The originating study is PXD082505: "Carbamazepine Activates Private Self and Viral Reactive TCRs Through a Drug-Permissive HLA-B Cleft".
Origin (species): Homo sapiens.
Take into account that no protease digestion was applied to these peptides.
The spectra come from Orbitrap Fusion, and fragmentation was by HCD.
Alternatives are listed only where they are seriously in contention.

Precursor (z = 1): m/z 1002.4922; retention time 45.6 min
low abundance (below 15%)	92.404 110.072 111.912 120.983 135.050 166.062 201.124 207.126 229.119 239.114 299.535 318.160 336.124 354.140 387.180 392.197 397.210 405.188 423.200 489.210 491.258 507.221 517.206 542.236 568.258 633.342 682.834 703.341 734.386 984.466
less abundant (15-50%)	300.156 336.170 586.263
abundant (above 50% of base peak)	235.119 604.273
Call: DLAVPHTSY (confidence 99%)
Modifications: none
Monoisotopic mass: 1001.4818 Da
Precursor error: +3.1 ppm
Explained intensity: 85%
Backbone bonds with an ion: 6 of 8
Taxon: Homo sapiens
Order not shown by the fragments: D1-L2, S8-Y9
Ion assignments: 110.07 immonium H; 201.12 a2; 207.13 int(PH-28); 229.12 b2; 235.12 int(PH); 239.11 int(HT); 300.16 b3; 336.17 int(PHT); 423.20 int(PHTS); 489.21 y4-18; 507.22 y4; 586.26 y5-18; 604.27 y5; 633.34 b6; 703.34 y6; 734.39 b7